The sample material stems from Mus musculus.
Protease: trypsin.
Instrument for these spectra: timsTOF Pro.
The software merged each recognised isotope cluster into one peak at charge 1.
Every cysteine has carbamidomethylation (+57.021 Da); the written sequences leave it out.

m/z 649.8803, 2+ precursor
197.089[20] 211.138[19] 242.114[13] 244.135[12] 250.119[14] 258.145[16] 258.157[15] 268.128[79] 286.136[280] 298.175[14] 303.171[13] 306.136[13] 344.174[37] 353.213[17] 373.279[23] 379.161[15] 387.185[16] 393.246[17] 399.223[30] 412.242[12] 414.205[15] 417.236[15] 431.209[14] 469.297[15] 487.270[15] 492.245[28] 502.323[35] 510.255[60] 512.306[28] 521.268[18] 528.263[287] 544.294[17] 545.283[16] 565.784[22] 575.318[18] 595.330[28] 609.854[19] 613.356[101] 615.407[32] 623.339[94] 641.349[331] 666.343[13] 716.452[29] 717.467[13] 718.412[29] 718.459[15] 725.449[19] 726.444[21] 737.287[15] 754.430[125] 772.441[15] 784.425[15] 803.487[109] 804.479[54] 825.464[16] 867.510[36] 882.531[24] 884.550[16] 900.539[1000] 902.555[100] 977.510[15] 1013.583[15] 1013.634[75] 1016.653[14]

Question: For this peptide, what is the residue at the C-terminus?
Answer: It is lysine (K).

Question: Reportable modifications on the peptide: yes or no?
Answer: Yes; acetylation on the N-terminus.

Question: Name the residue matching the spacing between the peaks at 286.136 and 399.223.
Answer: The interval measures 113.087 and matches leucine or isoleucine (L/I), residue mass 113.084.

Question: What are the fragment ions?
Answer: 197.089: b2-H2O, 258.145: a3, 268.128: b3-H2O, 286.136: b3, 298.175: int. LPS, 373.279: y3, 393.246: y7-H2O++, 399.223: b4, 502.323: y4, 528.263: int. PSTLE, 615.407: y5, 641.349: int. PSTLEL, 666.343: b7-H2O, 716.452: y6, 803.487: y7, 882.531: y8-H2O, 900.539: y8

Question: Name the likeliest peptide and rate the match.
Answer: (+42.01)-TAALPSTLELLK
ID confidence: high, 99%

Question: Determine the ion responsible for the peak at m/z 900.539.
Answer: m/z 900.539 is y8: the last 8 residues (PSTLELLK), charge 1+.